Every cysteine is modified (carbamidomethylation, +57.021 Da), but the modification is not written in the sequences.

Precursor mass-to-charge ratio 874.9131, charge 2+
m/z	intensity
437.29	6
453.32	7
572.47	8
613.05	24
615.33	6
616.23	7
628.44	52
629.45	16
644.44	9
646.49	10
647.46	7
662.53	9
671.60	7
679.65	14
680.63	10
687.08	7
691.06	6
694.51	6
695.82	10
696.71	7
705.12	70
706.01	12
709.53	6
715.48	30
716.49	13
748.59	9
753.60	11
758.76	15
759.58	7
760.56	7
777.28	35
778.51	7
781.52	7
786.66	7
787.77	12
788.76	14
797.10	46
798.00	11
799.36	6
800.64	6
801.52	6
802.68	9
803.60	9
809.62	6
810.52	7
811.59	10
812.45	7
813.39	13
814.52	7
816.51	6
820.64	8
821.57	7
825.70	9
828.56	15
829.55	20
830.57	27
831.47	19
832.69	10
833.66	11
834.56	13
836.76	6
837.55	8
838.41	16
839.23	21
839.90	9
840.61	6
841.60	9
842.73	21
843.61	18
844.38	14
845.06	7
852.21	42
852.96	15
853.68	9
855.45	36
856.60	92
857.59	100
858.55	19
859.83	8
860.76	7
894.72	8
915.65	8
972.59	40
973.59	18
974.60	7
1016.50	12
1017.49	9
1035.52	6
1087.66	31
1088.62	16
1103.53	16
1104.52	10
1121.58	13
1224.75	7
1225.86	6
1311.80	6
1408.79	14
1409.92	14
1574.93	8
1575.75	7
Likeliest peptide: [Formyl]-QPSPSHDGSLSPLQDR
How sure: 85%
Modifications: formylation on the N-terminus; Formula: C72H113N23O28; Monoisotopic mass: 1747.8125 Da; Intensity explained: 37%; Bonds covered: 11 of 15; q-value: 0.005; Source protein: Protein phosphatase 1 regulatory subunit 14A (PPP1R14A, Q96A00); Location: 126-141; Species: Homo sapiens; Stretches of unproven order: P12-R16
Assignments:
y11^2: 613.05
y5: 628.44
y5 13C: 629.45
b6-H2O: 644.44
y13^2: 705.12
y6: 715.48
y6 13C: 716.49
y14^2: 748.59
b7: 777.28
y15^2: 797.10
y7-H2O: 810.52
b8-H2O: 816.51
y7: 828.56
b8: 834.56
y8: 915.65
y9: 972.59
y9 13C: 973.59
b10-H2O: 1016.50
y10: 1087.66
y10 13C: 1088.62
b11-H2O: 1103.53
b11: 1121.58
y11: 1224.75
y11 13C: 1225.86
y12: 1311.80
y13: 1408.79
y13 13C: 1409.92
b15 or y15-H2O: 1574.93

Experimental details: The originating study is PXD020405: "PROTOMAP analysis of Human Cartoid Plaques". The sample under study is from Homo sapiens. Protease: trypsin. Tandem mass spectra were obtained by CID. MS2 resolution: low (0.5 m/z tolerance).